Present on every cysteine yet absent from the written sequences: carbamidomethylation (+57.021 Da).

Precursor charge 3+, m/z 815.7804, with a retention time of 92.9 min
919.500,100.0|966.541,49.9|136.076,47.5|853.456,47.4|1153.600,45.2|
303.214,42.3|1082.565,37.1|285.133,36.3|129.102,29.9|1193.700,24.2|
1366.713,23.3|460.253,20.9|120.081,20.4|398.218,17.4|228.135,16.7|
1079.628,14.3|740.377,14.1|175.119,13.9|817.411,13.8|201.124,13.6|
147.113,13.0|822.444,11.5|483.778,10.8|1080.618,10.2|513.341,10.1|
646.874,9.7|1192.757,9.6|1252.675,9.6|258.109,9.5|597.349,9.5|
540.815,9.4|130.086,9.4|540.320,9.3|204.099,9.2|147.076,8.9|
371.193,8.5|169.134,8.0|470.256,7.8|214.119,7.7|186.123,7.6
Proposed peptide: FHLVDAGLLINVAYPSFLGDKR
Confidence: firm, 99%
Modifications: none | Chemical formula: C115H177N29O30 | Calculated monoisotopic mass: 2444.3216 Da | Mass error: -0.9 ppm | Share of listed intensity explained: 75% | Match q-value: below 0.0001 | Protein: PLA2c domain-containing protein (LOC127356989, A0A8C4P078) | Protein positions: 427-448 | Taxon: Dicentrarchus labrax | Neutral mass: 2444.319 Da | Residues whose order the peaks leave open: F1-H2, V4-G7, S16-D20
Annotation:
919.500,100.0 "y8"|966.541,49.9 "b9"|136.076,47.5 "imm Y"|853.456,47.4 "b8"|1153.600,45.2 "y10"|
303.214,42.3 "y2"|1082.565,37.1 "y9"|285.133,36.3 "b2"|129.102,29.9 "?"|1193.700,24.2 "?"|
1366.713,23.3 "y12"|460.253,20.9 "y8^2"|120.081,20.4 "imm F"|398.218,17.4 "b3"|228.135,16.7 "int. IN"|
1079.628,14.3 "b10"|740.377,14.1 "b7"|175.119,13.9 "y1"|817.411,13.8 "?"|201.124,13.6 "?"|
147.113,13.0 "?"|822.444,11.5 "y7"|483.778,10.8 "b9^2"|1080.618,10.2 "?"|513.341,10.1 "?"|
646.874,9.7 "b12^2"|1192.757,9.6 "?"|1252.675,9.6 "y11"|258.109,9.5 "?"|597.349,9.5 "?"|
540.815,9.4 "?"|130.086,9.4 "?"|540.320,9.3 "b10^2"|204.099,9.2 "?"|147.076,8.9 "?"|
371.193,8.5 "?"|169.134,8.0 "?"|470.256,7.8 "?"|214.119,7.7 "int. NV"|186.123,7.6 "int. NV-CO"

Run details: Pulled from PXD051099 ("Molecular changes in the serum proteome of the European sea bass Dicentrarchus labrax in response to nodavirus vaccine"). The analysed material came from Dicentrarchus labrax. Sample details: material: blood serum. For digestion, trypsin was used. The instrument was Orbitrap Exploris 480.